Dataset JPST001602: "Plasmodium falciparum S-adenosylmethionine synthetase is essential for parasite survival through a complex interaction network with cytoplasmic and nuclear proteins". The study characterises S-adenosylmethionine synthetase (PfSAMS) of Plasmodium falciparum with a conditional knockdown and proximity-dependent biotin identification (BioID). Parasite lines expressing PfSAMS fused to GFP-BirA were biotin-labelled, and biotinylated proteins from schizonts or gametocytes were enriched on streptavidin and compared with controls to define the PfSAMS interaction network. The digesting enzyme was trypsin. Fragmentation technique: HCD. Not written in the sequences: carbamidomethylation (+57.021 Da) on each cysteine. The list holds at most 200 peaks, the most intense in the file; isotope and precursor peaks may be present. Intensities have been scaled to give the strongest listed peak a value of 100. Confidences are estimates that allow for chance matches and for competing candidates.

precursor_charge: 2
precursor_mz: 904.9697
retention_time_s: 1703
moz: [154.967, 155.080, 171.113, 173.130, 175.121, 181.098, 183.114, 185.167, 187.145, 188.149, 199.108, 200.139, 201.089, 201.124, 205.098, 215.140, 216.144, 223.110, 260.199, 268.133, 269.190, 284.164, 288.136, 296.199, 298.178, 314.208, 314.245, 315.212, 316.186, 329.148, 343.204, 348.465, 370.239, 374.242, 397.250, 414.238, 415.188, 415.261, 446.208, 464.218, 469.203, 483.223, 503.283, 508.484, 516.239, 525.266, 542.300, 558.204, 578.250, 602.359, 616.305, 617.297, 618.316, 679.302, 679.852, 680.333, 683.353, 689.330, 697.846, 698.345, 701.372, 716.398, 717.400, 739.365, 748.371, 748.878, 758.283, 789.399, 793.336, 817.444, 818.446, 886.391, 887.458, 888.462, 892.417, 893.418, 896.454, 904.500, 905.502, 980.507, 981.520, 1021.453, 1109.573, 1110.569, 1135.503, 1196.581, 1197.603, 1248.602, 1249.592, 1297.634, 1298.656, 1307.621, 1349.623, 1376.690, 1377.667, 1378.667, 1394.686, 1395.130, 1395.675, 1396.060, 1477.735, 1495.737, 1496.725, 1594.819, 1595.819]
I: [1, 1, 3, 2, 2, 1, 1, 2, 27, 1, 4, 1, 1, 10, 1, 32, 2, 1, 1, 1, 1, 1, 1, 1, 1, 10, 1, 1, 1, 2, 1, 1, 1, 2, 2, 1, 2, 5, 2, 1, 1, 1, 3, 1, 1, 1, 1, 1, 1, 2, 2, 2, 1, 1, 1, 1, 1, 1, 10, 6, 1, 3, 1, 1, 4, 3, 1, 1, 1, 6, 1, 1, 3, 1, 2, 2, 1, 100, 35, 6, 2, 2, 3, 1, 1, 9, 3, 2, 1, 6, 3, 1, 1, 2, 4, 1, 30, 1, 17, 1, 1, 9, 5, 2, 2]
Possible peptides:
- TLVTPTSEYTNVENIK [0.99]
Modified residues: none
Formula: C79H129N19O29
Error: +2.5 ppm
Explained intensity: 49%
Termini: one end was not made by the enzyme
Order not fixed by the main ion series: T1-L2, S7-E8, I15-K16
What each peak is:
y2 260.199
y3 374.242
y4 503.283
y5 602.359
y6 716.398
y7 817.444
y8 980.507
y10 1196.581
y11 1297.634
y12 1394.686
y12^2 697.846
y13 1495.737
y13^2 748.371
y14 1594.819
b2 215.140
b3 314.208
b4 415.261
y12-H2O 1376.690
y12-NH3 1377.667
y12-NH3^2 689.330
y13-H2O 1477.735
y13-H2O^2 739.365
y14-NH3^2 789.399
b3-H2O 296.199
b4-H2O 397.250
a2 187.145
parent-NH3^2 896.454
int(TP-CO) 171.113
int(VT-CO) 173.130
int(TP-H2O) 181.098
int(VT-H2O) 183.114
int(TP) 199.108
int(VT) 201.124
int(VTP) 298.178
int(PTSEY) 578.250
a2 M+1 188.149
b2 M+1 216.144
b3 M+1 315.212
y12^2 M+1 698.345
y6 M+1 717.400
y13^2 M+1 748.878
y7 M+1 818.446
y12-NH3 M+1 1378.667
y14 M+1 1595.819